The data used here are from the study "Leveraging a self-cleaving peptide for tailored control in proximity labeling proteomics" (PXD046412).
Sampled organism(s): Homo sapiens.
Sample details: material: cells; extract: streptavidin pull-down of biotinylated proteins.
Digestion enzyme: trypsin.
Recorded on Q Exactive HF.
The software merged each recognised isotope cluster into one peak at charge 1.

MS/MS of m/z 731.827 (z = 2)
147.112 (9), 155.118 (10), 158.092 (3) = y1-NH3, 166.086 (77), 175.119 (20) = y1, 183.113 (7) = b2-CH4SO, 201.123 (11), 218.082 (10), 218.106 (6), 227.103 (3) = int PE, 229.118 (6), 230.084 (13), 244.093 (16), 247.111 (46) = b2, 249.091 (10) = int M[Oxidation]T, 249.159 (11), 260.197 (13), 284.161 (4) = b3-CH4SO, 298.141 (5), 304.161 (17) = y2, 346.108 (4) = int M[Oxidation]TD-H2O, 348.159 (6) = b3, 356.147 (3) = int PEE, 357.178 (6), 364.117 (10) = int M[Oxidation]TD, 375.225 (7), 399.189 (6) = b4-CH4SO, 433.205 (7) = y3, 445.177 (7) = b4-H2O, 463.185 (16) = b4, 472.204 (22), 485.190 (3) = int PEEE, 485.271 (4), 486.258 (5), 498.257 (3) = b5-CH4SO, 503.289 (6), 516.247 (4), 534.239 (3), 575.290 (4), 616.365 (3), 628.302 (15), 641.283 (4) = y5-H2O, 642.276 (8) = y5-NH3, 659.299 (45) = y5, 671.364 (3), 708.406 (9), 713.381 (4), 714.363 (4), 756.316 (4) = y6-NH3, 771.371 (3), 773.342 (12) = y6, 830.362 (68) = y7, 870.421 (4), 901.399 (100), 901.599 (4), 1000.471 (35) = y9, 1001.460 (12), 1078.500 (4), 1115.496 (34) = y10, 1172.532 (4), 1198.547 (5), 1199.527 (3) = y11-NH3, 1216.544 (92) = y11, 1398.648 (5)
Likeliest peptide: VM[Oxidation]TDVAGNPEEER (prob. 99%)
Chemical formula: C58H95N17O25S
Protein match: SWI/SNF-related matrix-associated actin-dependent regulator of chromatin subfamily D member 3 (SMARCD3, Q6STE5)
Species: Homo sapiens
Stretches of unproven order: V1-M2, V5-A6, P9-E10